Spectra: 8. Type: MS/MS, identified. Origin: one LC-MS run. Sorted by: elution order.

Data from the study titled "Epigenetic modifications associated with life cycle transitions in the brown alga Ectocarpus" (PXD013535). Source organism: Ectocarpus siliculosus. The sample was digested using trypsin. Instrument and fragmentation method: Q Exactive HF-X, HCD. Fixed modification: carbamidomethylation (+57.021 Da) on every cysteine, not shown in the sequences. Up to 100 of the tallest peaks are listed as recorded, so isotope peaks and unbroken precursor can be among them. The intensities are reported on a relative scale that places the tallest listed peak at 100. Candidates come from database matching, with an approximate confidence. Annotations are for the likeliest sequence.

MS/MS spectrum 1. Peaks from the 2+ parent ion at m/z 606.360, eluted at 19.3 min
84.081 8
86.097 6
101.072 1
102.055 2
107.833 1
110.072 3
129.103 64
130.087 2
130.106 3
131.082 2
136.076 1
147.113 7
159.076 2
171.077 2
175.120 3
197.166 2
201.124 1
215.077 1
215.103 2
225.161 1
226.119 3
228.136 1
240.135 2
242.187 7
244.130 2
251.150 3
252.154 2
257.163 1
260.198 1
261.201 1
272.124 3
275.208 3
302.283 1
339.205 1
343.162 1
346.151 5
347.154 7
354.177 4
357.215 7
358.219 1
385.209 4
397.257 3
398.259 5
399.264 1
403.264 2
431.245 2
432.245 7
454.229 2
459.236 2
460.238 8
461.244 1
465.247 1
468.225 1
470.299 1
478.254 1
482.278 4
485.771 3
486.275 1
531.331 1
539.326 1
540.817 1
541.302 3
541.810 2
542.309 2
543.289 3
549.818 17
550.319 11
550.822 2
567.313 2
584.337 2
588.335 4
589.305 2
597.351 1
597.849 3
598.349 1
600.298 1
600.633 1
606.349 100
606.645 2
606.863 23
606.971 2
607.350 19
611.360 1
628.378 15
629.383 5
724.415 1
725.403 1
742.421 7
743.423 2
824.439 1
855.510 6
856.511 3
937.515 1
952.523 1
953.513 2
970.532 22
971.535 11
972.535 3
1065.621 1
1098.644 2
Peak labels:
y(1)-H2O	129.103
y(8)	970.532
y(9)++	549.818
y(5)	628.378
y(8) M+1	971.535
y(9)++ M+1	550.319
imm. K-NH3	84.081
b(2)	242.187
y(6)	742.421
y(1)	147.113
b(3)	357.215
imm. L/I	86.097
y(7)	855.510
y(5) M+1	629.383
internal-PQQ	354.177
y(8)++	485.771
y(1)-H2O M+1	130.106
internal-PQ	226.119
precursor-NH3++	597.849
y(2)	275.208
y(9)-NH3++	541.302
y(8) M+2	972.535
y(7) M+1	856.511
y(1)-NH3	130.087
b(5)	584.337
b(5)-NH3	567.313
y(8)-NH3	953.513
y(3)	403.264
y(6) M+1	743.423
y(9)++ M+2	550.822
internal-KD	244.130
y(9)	1098.644
precursor-H2O++	597.351
y(5)-NH3	611.360
y(8)++ M+1	486.275
precursor-NH3++ M+1	598.349
b(3) M+1	358.219
b(2)-NH3	225.161
b(8)	937.515
internal-QK	257.163
y(6)-NH3	725.403
y(9)-H2O++	540.817
b(9)	1065.621
b(3)-H2O	339.205
b(4)	470.299
y(8)-H2O	952.523
internal-DLN	343.162
internal-LN	228.136
imm. Q	101.072
y(4)	531.331
Peptide matches:
* IKDLNPQQKK, probability 0.99
Chemical formula: C53H94N16O16; Intensity explained: 50%; Taxon: Ectocarpus siliculosus

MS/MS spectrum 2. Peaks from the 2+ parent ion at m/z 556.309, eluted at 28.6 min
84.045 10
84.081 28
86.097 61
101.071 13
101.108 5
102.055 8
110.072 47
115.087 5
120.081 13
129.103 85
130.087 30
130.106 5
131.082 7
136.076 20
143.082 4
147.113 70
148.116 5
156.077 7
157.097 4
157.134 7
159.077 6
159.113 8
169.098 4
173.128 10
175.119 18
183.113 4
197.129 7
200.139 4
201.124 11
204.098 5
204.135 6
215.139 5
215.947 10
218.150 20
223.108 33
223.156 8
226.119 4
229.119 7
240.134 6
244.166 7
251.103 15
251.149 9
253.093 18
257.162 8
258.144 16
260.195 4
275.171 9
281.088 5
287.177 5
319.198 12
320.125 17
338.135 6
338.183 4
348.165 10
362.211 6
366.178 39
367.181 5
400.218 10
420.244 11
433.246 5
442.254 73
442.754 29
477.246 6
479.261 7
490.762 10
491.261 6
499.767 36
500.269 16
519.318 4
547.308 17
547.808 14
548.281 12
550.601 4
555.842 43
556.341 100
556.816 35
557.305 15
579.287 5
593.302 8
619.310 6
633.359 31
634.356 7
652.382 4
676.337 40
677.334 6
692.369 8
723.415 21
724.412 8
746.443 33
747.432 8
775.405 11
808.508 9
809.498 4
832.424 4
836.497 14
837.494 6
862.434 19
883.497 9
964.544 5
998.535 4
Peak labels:
y(1)-H2O	129.103
y(8)++	442.254
y(1)	147.113
imm. L/I	86.097
imm. H	110.072
b(3)	366.178
y(9)++	499.767
y(7)	746.443
y(6)	633.359
y(1)-NH3	130.087
y(8)++ M+1	442.754
imm. K-NH3	84.081
y(2)	218.150
internal-DH	253.093
precursor-H2O++	547.308
y(9)++ M+1	500.269
precursor-H2O++ M+1	547.808
y(3)	319.198
b(7)-H2O	775.405
a(2)	201.124
y(4)	420.244
y(9)-H2O++	490.762
b(3)-H2O	348.165
internal-HL	251.149
y(8)	883.497
b(5)	593.302
b(6)	692.369
internal-HL-CO	223.156
y(6) M+1	634.356
b(4)	479.261
b(2)	229.119
y(9)-H2O++ M+1	491.261
y(8)-H2O++	433.246
y(1) M+1	148.116
y(1)-H2O M+1	130.106
imm. K	101.108
b(3) M+1	367.181
y(2)-H2O	200.139
y(9)	998.535
y(5)	519.318
a(3)	338.183
Peptide matches:
* IDHLNVTTAK, probability 0.99
Chemical formula: C48H82N14O16; Intensity explained: 54%; Taxon: Ectocarpus siliculosus
Likely also present: SYSVGAATGGSR/2 at m/z 556.77, with y(1) 175.119, b(2) 251.103, b(3) 338.135, y(5) 477.246, y(6) 548.281, y(8) 676.337, y(10) 862.434

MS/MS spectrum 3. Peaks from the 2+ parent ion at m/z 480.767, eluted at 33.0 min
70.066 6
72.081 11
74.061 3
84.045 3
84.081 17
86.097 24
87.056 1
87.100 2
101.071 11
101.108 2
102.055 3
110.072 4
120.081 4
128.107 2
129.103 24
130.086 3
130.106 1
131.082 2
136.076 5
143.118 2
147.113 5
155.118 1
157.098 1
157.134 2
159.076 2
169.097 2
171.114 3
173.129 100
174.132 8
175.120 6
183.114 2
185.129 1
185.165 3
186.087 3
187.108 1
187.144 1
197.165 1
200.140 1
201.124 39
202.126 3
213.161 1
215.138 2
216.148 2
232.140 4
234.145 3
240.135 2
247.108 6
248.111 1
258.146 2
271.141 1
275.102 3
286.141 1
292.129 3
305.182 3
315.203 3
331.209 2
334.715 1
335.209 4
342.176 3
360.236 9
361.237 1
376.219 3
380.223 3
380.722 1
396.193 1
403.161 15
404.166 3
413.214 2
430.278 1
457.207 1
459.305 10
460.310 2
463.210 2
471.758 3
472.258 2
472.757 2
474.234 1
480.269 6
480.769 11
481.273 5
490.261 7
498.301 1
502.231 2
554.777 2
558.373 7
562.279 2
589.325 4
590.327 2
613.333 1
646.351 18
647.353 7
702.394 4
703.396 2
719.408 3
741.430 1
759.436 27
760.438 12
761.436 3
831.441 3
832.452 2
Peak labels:
y(1)-H2O	129.103
imm. K-NH3	84.081
b(3)	403.161
precursor++	480.769
imm. Q	101.071
imm. V	72.081
y(4)	459.305
y(3)	360.236
y(5)	558.373
a(2)	247.108
imm. Y	136.076
y(1)	147.113
precursor++ M+1	481.273
y(6)-NH3++	335.209
precursor-H2O++	471.758
b(2)	275.102
a(1)	84.045
y(1)-NH3	130.086
b(3) M+1	404.166
precursor-H2O++ M+1	472.258
y(4) M+1	460.310
imm. K	101.108
precursor-H2O++ M+2	472.757
b(4)	502.231
y(3) M+1	361.237
y(1)-H2O M+1	130.106
a(4)	474.234
a(2) M+1	248.111
Peptide matches:
* (-17.03)-QYQVVGRK, probability 0.99
Chemical formula: C43H69N13O12; Intensity explained: 31%; Taxon: Ectocarpus siliculosus
Likely also present: TVLGVNAASK/2 at m/z 480.28, with b(2) 201.124, y(2) 234.145, y(3) 305.182, y(4) 376.219, y(5) 490.261, y(7) 646.351, y(8) 759.436

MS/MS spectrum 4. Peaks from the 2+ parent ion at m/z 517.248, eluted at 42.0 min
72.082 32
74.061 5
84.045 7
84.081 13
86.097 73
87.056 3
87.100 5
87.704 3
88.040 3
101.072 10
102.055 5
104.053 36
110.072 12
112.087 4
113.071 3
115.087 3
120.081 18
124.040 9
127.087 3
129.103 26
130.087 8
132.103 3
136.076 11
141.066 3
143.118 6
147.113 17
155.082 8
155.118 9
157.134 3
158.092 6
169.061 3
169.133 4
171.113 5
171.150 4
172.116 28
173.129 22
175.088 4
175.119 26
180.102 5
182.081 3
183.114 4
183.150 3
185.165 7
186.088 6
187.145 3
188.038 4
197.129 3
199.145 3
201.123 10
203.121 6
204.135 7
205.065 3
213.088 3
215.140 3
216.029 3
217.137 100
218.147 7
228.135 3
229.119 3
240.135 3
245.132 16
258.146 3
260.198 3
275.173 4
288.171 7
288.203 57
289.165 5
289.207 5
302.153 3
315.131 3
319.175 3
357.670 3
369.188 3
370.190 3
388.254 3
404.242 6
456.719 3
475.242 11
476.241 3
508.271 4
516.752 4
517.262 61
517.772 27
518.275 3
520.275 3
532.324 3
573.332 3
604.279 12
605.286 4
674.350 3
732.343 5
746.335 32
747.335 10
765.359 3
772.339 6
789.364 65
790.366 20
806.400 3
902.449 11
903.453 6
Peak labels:
a(2)	217.137
imm. L/I	86.097
y(6)	789.364
imm. M	104.053
y(1)	175.119
y(6) M+1	790.366
b(2)	245.132
y(4)	604.279
y(3)	475.242
y(7)	902.449
imm. Q	101.072
imm. E-H2O	84.045
internal-GQ	186.088
internal-LG-CO	143.118
y(1)-NH3	158.092
y(7) M+1	903.453
y(6)-NH3	772.339
imm. E	102.055
imm. L/I M+1	87.100
y(5)	732.343
internal-LG	171.113
y(2)	289.165
imm. R-NH3	112.087
y(4) M+1	605.286
y(5)-H2O++	357.670
internal-GQE	315.131
imm. N	87.056
y(3) M+1	476.241
b(3)	302.153
Peptide matches:
* MLGQEWNR, probability 0.99
Chemical formula: C44H68N14O13S; Intensity explained: 44%; Taxon: Ectocarpus siliculosus

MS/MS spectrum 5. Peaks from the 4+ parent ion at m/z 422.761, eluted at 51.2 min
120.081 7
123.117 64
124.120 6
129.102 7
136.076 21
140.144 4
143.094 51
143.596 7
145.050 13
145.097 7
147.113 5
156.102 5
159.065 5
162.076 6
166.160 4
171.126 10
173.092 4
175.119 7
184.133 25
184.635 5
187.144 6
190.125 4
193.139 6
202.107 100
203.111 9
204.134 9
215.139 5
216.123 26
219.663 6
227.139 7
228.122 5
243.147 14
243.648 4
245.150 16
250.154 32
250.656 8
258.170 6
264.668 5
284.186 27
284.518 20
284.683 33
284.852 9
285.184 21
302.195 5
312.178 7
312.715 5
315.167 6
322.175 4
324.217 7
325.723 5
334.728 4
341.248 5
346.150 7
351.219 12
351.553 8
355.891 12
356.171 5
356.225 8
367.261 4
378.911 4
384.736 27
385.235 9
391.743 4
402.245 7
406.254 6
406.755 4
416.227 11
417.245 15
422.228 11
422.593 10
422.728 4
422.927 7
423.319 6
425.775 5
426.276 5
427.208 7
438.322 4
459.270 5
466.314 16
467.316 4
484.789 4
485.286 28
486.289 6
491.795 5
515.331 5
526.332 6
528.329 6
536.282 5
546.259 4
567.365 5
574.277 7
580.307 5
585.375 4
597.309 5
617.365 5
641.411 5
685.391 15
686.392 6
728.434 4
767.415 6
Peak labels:
b(4)	466.314
b(2)-NH3++	120.081
y(1)-H2O	129.102
y(6)	641.411
y(1)	147.113
b(4) M+1	467.316
a(4)	438.322
Peptide matches:
* VRPIPLEELAVRPAK, probability 0.90
Chemical formula: C77H134N22O20; Intensity explained: 5%; Taxon: Ectocarpus siliculosus
Likely also present: AFHAFLYGGVGK/3 at m/z 422.89, with y(2) 204.134, b(3) 356.171, y(5) 417.245, b(4) 427.208, b(5) 574.277, y(6) 580.307

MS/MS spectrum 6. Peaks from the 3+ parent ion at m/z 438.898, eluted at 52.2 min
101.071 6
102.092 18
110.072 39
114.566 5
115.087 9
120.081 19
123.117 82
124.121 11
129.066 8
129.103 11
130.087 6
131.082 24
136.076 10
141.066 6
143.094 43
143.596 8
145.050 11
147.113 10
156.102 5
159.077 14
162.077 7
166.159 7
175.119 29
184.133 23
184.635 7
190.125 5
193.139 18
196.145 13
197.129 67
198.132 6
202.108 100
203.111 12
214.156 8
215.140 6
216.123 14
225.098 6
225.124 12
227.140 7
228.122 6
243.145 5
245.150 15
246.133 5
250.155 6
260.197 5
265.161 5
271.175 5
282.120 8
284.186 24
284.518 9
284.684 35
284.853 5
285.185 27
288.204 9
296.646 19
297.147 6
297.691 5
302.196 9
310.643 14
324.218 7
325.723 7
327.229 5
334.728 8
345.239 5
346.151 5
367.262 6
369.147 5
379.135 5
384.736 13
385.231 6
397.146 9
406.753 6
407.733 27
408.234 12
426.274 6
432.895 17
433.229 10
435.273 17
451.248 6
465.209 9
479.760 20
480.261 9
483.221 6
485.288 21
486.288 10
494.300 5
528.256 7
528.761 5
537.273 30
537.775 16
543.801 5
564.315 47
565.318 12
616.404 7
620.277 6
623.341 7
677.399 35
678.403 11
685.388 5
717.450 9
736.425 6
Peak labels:
y(4)	564.315
imm. H	110.072
y(5)	677.399
y(9)++	537.273
y(1)	175.119
y(6)++	407.733
y(8)++	479.760
imm. F	120.081
y(3)	435.273
precursor-H2O+++	432.895
y(9)++ M+1	537.775
b(6)-H2O++	310.643
y(4) M+1	565.318
b(2)-NH3	225.124
y(6)++ M+1	408.234
y(5) M+1	678.403
precursor-H2O+++ M+1	433.229
internal-DGSH	397.146
y(8)++ M+1	480.261
y(2)	288.204
a(2)	214.156
internal-GSH	282.120
b(5)-H2O	483.221
y(7)++	451.248
a(1)	101.071
b(6)-H2O	620.277
y(2)-NH3	271.175
Peptide matches:
* QLDGSHIEFLR, probability 0.99
Chemical formula: C58H91N17O18; Intensity explained: 32%; Taxon: Ectocarpus siliculosus

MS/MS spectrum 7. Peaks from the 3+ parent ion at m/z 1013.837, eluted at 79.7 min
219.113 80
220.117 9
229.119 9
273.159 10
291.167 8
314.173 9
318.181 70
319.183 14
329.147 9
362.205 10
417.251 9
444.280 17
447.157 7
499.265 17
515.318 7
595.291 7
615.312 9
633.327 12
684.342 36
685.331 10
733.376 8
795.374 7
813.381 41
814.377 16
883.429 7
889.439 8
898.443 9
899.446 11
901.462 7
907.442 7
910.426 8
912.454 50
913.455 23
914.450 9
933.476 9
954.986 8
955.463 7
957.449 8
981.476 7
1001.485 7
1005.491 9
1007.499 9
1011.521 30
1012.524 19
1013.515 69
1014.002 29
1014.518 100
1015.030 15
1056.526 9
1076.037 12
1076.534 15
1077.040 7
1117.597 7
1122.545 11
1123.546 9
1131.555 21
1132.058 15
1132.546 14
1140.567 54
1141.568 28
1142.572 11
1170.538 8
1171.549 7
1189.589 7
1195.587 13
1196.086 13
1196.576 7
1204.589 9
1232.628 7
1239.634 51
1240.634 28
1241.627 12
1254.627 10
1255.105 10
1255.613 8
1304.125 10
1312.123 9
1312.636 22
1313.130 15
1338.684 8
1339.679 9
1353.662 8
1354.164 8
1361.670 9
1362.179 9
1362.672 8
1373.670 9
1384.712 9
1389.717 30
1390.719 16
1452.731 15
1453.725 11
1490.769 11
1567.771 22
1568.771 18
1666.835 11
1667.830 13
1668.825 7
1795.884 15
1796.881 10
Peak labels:
b(2)	219.113
b(3)	318.181
y(11)	1140.567
y(12)	1239.634
y(9)	912.454
y(8)	813.381
y(7)	684.342
y(10)	1011.521
y(12) M+1	1240.634
y(11) M+1	1141.568
y(9) M+1	913.455
y(15)	1567.771
b(10)	1131.555
y(10) M+1	1012.524
y(15) M+1	1568.771
y(5)	499.265
y(8) M+1	814.377
y(20)++ M+1	1076.534
y(14)	1452.731
y(17)	1795.884
b(3) M+1	319.183
y(22)-NH3++	1195.587
y(22)-NH3++ M+1	1196.086
y(16) M+1	1667.830
b(6)	633.327
y(12) M+2	1241.627
y(20)++	1076.037
y(11)-H2O	1122.545
y(16)	1666.835
y(11) M+2	1142.572
y(14) M+1	1453.725
y(3)-H2O	273.159
y(17) M+1	1796.881
y(4)	362.205
y(23)++	1254.627
y(25)++ M+1	1362.179
y(24)++	1312.123
y(11)-H2O M+1	1123.546
internal-VDN	329.147
y(17)++	898.443
internal-EV	229.119
b(6)-H2O	615.312
b(4)	417.251
y(9) M+2	914.450
b(12)	1373.670
internal-VVD	314.173
y(25)++	1361.670
y(13) M+1	1339.679
b(2) M+1	220.117
y(18)++	954.986
y(25)++ M+2	1362.672
y(3)	291.167
b(8)	889.439
y(13)	1338.684
y(8)-H2O	795.374
y(16) M+2	1668.825
y(20)++ M+2	1077.040
Peptide matches:
* AFVVDTQQNQLEVDNVVEVVEGQHAGSK, probability 0.99
Chemical formula: C130H207N37O47; Intensity explained: 63%; Taxon: Ectocarpus siliculosus

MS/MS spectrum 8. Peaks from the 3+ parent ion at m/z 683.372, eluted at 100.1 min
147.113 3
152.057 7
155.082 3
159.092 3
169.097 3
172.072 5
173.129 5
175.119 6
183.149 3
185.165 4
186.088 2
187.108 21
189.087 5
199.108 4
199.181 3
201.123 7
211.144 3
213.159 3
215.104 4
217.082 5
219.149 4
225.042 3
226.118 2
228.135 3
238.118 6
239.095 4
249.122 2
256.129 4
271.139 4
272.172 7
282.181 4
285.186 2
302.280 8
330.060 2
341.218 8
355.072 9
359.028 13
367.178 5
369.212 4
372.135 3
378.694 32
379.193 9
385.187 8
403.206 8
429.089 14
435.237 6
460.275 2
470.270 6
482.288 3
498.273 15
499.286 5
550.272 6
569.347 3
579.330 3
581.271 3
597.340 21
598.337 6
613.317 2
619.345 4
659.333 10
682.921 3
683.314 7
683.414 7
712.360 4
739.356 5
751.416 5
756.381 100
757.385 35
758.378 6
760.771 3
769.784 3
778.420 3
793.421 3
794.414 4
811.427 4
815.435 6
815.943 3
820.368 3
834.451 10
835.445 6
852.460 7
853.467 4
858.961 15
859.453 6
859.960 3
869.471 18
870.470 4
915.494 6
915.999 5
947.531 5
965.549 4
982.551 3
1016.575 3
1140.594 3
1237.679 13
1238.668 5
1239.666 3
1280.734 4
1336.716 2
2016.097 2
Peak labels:
y(6)	756.381
y(6) M+1	757.385
y(6)++	378.694
internal-PTWIV	597.340
a(2)	187.108
y(7)	869.471
internal-PTWI	498.273
y(11)	1237.679
y(5)	659.333
y(6)++ M+1	379.193
internal-PTW	385.187
y(2)	272.172
y(1)	175.119
y(7)++	435.237
internal-PGT-H2O	238.118
y(6)-NH3	739.356
internal-PTW-H2O	367.178
b(2)	215.104
y(7) M+1	870.470
internal-PGT	256.129
internal-PT	199.108
internal-IV-CO	185.165
b(6)	712.360
b(7)	811.427
y(11)++	619.345
internal-PGTI	369.212
internal-PCN	372.135
y(8)	982.551
b(7)-H2O	793.421
b(5)-H2O	581.271
internal-IV	213.159
internal-LP	211.144
internal-LP-CO	183.149
imm. W	159.092
internal-NL	228.135
internal-PG	155.082
y(12)	1336.716
Peptide matches:
* DVPTWIVPGTILPCNLPR, probability 0.99
Chemical formula: C94H150N24O25S; Intensity explained: 55%; Taxon: Ectocarpus siliculosus